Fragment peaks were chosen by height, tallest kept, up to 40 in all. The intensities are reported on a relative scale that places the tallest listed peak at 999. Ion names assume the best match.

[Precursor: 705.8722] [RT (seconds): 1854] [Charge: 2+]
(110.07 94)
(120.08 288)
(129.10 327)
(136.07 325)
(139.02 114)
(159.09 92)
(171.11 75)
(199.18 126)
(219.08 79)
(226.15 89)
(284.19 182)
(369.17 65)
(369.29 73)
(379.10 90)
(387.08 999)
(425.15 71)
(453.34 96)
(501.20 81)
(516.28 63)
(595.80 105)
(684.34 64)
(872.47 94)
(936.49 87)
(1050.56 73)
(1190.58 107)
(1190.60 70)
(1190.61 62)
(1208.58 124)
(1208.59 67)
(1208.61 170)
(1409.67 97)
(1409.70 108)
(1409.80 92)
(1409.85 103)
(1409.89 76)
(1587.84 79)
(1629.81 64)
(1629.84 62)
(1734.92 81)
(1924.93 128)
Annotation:
- 136.07: immonium Y
- 199.18: a2+
- 284.19: b3+
- 936.49: b9+
- 1050.56: b10+
- 1190.58: b12-H2O+
- 1208.59: b12+
Best candidate: ILGLSYAM[+15.9949]ANTGIA (confidence 90%)
Modifications: oxidation on M8
Chemical formula: C62H103N15O20S
Calculated mass: 1409.7225 Da
Error: +5.2 ppm
Protein: Sodium-coupled neutral amino acid symporter 2 (SLC38A2, Q96QD8)
Position in protein: 89-102
Protein's organism: Homo sapiens

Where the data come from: Sample organism: Homo sapiens. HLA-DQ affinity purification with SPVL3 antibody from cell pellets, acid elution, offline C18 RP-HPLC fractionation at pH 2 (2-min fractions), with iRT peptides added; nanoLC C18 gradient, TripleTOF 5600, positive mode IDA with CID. Sample conditions: run type: fraction series; strain: IHW09013; material: HLA-homozygous B lymphoblastoid cells; medium: RPMI with 15% fetal bovine serum and sodium pyruvate; extract: HLA-DQ-bound peptides (SPVL3 antibody affinity eluate); fraction: RP-HPLC fraction 26. No protease was added before measurement. Measurements were performed with TripleTOF 5600 as the instrument.